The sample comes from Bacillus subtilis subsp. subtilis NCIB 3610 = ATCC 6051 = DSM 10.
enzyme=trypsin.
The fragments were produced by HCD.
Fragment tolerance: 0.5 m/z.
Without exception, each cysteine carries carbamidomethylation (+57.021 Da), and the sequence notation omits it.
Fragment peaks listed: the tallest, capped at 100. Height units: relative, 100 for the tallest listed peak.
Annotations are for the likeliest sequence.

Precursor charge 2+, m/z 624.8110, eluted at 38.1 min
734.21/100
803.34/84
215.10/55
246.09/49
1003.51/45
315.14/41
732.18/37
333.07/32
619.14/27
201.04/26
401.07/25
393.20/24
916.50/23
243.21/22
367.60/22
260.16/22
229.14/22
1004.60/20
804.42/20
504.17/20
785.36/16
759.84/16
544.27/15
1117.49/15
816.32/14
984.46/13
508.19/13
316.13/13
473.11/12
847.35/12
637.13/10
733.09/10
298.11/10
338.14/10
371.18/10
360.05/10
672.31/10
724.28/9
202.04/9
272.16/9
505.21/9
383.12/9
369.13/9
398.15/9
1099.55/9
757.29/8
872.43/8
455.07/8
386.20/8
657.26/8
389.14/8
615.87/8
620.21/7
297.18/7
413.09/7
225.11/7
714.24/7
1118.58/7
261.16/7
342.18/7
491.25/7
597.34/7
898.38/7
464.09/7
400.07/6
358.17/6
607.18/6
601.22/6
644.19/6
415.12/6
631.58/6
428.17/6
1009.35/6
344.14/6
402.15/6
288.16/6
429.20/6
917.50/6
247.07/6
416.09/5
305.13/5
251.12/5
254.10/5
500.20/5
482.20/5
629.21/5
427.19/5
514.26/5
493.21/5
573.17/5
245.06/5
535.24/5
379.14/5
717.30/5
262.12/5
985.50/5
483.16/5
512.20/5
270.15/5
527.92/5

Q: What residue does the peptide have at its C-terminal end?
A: K, lysine.

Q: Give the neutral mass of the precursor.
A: A neutral mass of 1247.607 Da follows from (m/z − 1.00728) × 2.

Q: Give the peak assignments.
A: 246.09 -> b2, 260.16 -> y2, 305.13 -> a3, 315.14 -> b3-H2O, 333.07 -> b3, 371.18 -> y3-H2O, 389.14 -> y3, 428.17 -> b4-H2O, 500.20 -> b5-NH3, 504.17 -> y4, 505.21 -> y4 isotope, 601.22 -> y5-H2O, 619.14 -> y5, 620.21 -> y5 isotope, 714.24 -> y6-H2O, 717.30 -> a7, 732.18 -> y6, 733.09 -> y6 isotope, 785.36 -> y7-H2O, 803.34 -> y7, 804.42 -> y7 isotope, 898.38 -> y8-H2O, 916.50 -> y8, 917.50 -> y8 isotope, 1003.51 -> y9, 1004.60 -> y9 isotope, 1099.55 -> y10-H2O, 1117.49 -> y10, 1118.58 -> y10 isotope

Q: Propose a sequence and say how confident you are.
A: MNSLALDDELK (0.99)

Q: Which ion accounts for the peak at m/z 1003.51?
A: m/z 1003.51 is y9: the last 9 residues (SLALDDELK), charge 1+.